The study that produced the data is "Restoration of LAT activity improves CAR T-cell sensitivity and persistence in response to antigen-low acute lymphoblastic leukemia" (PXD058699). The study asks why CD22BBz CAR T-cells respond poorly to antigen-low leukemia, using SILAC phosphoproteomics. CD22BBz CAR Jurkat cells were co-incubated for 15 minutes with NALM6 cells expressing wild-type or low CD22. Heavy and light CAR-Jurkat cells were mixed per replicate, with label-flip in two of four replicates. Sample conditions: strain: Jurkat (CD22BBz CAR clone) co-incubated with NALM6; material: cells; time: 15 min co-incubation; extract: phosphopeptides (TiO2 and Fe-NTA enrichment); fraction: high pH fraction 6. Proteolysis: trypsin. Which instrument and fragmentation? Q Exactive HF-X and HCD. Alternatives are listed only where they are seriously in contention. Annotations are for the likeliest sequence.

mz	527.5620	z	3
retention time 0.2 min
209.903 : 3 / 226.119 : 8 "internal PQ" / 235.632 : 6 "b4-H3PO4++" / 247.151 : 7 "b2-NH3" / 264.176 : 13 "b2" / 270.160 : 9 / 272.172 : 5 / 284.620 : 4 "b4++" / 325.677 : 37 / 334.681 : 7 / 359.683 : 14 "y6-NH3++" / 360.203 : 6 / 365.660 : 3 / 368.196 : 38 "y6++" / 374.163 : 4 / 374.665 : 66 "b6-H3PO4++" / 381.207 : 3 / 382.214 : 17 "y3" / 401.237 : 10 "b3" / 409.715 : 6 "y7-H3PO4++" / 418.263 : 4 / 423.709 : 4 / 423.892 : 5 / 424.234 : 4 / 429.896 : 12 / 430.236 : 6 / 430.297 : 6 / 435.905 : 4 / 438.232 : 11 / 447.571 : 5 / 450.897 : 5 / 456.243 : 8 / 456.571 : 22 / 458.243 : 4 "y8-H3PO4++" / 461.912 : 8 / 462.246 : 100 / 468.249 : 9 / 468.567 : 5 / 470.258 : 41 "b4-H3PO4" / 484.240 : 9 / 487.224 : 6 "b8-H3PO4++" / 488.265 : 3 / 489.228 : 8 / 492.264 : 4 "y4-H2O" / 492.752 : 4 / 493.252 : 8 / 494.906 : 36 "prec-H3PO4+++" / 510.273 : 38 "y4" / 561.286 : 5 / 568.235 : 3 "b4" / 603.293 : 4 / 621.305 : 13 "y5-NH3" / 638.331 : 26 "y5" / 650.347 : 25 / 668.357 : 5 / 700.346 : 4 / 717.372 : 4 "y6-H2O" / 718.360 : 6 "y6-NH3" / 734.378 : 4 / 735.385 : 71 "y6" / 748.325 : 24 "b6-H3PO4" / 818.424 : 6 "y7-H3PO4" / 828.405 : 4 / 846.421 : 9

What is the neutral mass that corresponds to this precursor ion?
In daltons, 1579.664, from (m/z − 1.00728) × 3.

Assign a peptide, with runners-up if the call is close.
TR(+6.02)HS(+79.97)PT(+79.97)PQQSNR(+6.02), probability 90%

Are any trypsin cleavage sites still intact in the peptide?
None were missed.

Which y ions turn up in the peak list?
y3, y4, y5 and y6.

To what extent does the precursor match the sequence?
Calculated m/z 527.5638 implies an error of -3.5 ppm.